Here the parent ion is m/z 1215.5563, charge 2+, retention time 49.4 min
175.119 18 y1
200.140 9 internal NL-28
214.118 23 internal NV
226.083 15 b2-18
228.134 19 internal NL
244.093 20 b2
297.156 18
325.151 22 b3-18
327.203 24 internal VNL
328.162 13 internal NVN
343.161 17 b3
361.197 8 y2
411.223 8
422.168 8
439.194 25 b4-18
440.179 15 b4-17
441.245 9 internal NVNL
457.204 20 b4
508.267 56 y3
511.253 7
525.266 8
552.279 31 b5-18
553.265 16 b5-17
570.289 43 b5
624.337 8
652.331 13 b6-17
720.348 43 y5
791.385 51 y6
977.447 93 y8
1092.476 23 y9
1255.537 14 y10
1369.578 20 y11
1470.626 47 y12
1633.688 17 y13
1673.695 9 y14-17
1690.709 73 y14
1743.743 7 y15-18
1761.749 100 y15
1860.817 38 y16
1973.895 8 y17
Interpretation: ENVNLVAGYTNYDGEAPDFWR (99%)
Modifications: none | Chemical formula: C109H152N28O36 | Precursor mass error: +2.3 ppm | Explained intensity: 94% | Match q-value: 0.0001 | Measured neutral mass: 2429.098 Da | Order taken from the database: E1-N2, G14-E15, P17-D18

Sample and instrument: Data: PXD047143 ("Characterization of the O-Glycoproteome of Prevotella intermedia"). Material from Prevotella intermedia ATCC 25611 = DSM 20706 was analysed. Recorded for this sample: strain: ATCC 25611. The proteins were cleaved with trypsin. MS/MS acquired on Orbitrap Fusion Lumos.